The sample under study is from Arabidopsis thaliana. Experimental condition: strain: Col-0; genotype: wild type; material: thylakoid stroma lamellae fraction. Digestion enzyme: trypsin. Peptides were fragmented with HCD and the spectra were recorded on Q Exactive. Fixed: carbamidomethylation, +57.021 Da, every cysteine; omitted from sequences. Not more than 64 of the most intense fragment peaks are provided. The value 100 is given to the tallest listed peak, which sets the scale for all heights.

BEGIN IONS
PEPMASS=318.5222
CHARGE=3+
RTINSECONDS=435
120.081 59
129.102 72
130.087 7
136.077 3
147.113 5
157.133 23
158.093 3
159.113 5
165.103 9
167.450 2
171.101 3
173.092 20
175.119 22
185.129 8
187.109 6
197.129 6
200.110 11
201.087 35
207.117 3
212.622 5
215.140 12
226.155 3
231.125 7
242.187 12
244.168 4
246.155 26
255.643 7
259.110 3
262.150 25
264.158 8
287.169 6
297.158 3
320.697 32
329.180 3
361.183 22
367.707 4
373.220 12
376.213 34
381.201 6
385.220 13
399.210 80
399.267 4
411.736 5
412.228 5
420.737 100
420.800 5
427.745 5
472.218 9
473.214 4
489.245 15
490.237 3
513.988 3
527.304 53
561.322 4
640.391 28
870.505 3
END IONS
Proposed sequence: LAEIKHSR (99%)
Mods: none; Chemical formula: C41H72N14O12; Theoretical neutral mass: 952.5454 Da; Error: -0.7 ppm; Share of listed intensity explained: 60%; Cleavages seen: 7 of 7; Precursor neutral mass: 952.545 Da; Order not fixed by the main ion series: none
Labelled peaks:
* 157.13 = a2+
* 158.09 = y1-NH3+
* 173.09 = AE-CO internal
* 175.12 = y1+
* 185.13 = b2+
* 200.11 = y3++
* 201.09 = AE internal
* 242.19 = IK internal
* 255.64 = y4-NH3++
* 262.15 = y2+
* 264.16 = y4++
* 320.70 = y5++
* 376.21 = y6-H2O++
* 381.20 = y3-H2O+
* 385.22 = y6++
* 399.21 = y3+
* 411.74 = y7-H2O++
* 412.23 = y7-NH3++
* 420.74 = y7++
* 527.30 = y4+
* 640.39 = y5+